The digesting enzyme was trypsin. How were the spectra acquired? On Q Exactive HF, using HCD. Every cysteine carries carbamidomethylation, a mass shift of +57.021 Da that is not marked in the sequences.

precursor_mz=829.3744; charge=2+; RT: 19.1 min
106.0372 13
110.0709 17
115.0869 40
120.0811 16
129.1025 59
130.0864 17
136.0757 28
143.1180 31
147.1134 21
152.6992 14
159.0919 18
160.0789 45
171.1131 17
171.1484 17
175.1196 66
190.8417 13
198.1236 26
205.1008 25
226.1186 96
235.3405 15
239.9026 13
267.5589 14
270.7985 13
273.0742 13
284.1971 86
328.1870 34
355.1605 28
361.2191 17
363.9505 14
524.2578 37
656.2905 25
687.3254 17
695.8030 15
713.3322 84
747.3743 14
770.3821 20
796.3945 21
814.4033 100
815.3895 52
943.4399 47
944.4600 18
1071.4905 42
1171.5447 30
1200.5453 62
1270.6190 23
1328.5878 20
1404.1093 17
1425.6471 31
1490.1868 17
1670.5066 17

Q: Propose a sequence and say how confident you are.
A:
  MTPQEQQQYWYR, 0.99

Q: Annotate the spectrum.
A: [(136.0757, "immonium Y"), (159.0919, "immonium W"), (175.1196, "y1"), (205.1008, "a2"), (355.1605, "int(PQE)"), (524.2578, "y3"), (656.2905, "y9-NH3(2+)"), (687.3254, "y4"), (713.3322, "y10(2+)"), (815.3895, "y5"), (943.4399, "y6"), (1071.4905, "y7"), (1200.5453, "y8"), (1328.5878, "y9"), (1425.6471, "y10")]

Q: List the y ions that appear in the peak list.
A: y1, y3, y4, y5, y6, y7, y8, y9 and y10.

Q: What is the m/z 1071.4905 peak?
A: m/z 1071.4905 is y7: the last 7 residues (QQQYWYR), charge 1+.

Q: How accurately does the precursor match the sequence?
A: The deviation from the calculated m/z of 829.3750 is -0.7 ppm.

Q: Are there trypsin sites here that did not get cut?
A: No.